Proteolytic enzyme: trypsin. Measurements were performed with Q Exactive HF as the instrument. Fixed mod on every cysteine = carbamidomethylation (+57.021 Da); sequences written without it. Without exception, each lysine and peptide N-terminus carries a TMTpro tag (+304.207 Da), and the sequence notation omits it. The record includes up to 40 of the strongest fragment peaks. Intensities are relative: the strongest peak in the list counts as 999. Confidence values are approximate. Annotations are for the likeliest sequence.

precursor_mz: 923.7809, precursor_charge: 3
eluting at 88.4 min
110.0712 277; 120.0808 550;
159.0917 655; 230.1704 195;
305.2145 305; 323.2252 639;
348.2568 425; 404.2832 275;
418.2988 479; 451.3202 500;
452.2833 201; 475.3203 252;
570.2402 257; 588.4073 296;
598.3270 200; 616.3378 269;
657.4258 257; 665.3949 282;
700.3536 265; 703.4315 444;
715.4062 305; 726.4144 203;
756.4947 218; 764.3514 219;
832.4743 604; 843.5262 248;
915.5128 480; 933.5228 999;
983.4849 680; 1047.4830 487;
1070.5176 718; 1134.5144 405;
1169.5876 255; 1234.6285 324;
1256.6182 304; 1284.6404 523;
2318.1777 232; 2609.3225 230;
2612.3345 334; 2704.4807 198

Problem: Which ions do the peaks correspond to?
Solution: immonium W = 159.0917, intact tag = 305.2145, b1+ = 404.2832, b2+ = 475.3203, b3+ = 588.4073, y5-CH4SO+ = 700.3536, b4+ = 703.4315, y5+ = 764.3514, b5+ = 832.4743, b6-H2O+ = 915.5128, b6+ = 933.5228, y7-CH4SO+ = 983.4849, y7+ = 1047.4830, y8-CH4SO+ = 1070.5176, y8+ = 1134.5144, y9-CH4SO+ = 1169.5876, b8+ = 1234.6285, y10-CH4SO+ = 1256.6182

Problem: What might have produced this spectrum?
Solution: VAIDETWDSQSVSPWWQQM(+15.99)R, high

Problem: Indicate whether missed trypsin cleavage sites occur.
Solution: None were missed.

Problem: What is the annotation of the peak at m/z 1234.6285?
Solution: The peak at m/z 1234.6285 is assigned to b8+, which represents the first 8 residues (VAIDETWD), charge 1+.

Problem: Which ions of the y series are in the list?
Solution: y5, y7 and y8.

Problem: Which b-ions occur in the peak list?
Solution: b1, b2, b3, b4, b5, b6 and b8.